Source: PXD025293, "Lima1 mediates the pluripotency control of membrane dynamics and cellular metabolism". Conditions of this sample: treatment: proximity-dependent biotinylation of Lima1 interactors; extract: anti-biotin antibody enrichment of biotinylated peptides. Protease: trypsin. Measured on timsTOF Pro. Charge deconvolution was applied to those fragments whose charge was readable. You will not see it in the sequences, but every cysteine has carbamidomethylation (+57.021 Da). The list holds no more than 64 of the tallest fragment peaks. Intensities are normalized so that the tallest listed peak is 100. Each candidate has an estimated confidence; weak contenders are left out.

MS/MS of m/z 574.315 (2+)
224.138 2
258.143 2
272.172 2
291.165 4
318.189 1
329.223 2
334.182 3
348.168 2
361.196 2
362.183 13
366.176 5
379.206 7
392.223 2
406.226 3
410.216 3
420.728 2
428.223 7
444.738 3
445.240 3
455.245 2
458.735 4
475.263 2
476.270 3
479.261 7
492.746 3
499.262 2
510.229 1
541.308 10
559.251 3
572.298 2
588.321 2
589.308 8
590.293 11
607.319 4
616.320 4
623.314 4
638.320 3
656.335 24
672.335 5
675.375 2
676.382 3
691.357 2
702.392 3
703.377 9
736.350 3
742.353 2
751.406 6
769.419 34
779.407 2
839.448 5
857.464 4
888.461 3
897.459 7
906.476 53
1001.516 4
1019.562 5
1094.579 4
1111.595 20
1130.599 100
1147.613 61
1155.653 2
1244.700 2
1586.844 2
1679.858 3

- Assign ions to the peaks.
  291.165  y3 +GSK
428.223  y4 +H
541.308  y5 +I
656.335  y6 +D
769.419  y7 +I
906.476  y8 +H
1019.562  y9 +L
379.206  b3 +QLH
607.319  b5 +ID
857.464  b7 +IH
1001.516  b9 +GS
410.216  y4-H2O
638.320  y6-H2O
751.406  y7-H2O
888.461  y8-H2O
444.738  y8-H2O(2+)
224.138  b2-H2O
361.196  b3-H2O
362.183  b3-NH3
475.263  b4-NH3
589.308  b5-H2O
590.293  b5-NH3
702.392  b6-H2O
703.377  b6-NH3
839.448  b7-H2O
897.459  b8-NH3
492.746  b9-NH3(2+)
1147.613  precursor
366.176  int(HID)
479.261  int(LHID)
445.240  y8-H2O(2+) isotope

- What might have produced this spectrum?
  QLHIDIHGSK, 99%